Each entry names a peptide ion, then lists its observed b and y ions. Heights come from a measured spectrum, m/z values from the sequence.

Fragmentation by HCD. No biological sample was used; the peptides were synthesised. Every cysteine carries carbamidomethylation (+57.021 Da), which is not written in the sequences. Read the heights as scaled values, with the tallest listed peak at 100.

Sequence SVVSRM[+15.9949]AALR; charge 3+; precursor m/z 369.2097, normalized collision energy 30
175.119 (I=29) = y1
187.108 (I=30) = b2
288.203 (I=3) = y2
359.240 (I=2) = y3
410.727 (I=34) = y7 2+
430.277 (I=9) = y4
460.261 (I=100) = y8 2+
509.795 (I=4) = y9 2+
577.313 (I=2) = y5

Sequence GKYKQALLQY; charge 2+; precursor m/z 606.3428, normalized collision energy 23
182.081 (I=7) = y1
186.124 (I=13) = b2
310.140 (I=29) = y2
349.187 (I=4) = b3
395.235 (I=2) = b7 2+
423.224 (I=10) = y3
451.777 (I=8) = b8 2+
477.282 (I=5) = b4
515.806 (I=100) = b9 2+
536.308 (I=3) = y4
577.832 (I=1) = y9 2+
605.341 (I=6) = b5
607.345 (I=3) = y5
676.378 (I=7) = b6
735.404 (I=3) = y6
789.462 (I=23) = b7
863.499 (I=5) = y7
902.546 (I=49) = b8
1026.562 (I=15) = y8
1030.604 (I=7) = b9

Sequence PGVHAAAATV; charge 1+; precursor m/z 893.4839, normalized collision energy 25
254.150 (I=1) = b3
391.209 (I=27) = b4
462.246 (I=50) = b5
503.282 (I=1) = y6
533.283 (I=56) = b6
604.320 (I=78) = b7
640.341 (I=20) = y7
675.357 (I=100) = b8
739.410 (I=3) = y8
776.405 (I=51) = b9
796.431 (I=2) = y9

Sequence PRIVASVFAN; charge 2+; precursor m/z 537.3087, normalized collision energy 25
133.061 (I=29) = y1
204.098 (I=23) = y2
254.161 (I=2) = b2
312.695 (I=3) = b6 2+
351.166 (I=16) = y3
362.229 (I=22) = b7 2+
367.245 (I=2) = b3
435.763 (I=43) = b8 2+
450.235 (I=1) = y4
466.314 (I=9) = b4
471.282 (I=21) = b9 2+
608.304 (I=1) = y6
624.383 (I=15) = b6
723.451 (I=100) = b7
870.520 (I=41) = b8
941.557 (I=19) = b9

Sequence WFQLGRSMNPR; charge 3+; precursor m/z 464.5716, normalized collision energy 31
175.119 (I=3) = y1
272.172 (I=4) = y2
334.155 (I=3) = b2
386.215 (I=1) = y3
409.208 (I=9) = y7 2+
462.214 (I=1) = b3
465.751 (I=19) = y8 2+
503.750 (I=1) = b8 2+
517.255 (I=1) = y4
529.780 (I=58) = y9 2+
603.314 (I=100) = y10 2+
609.298 (I=1) = b10 2+
632.319 (I=1) = b5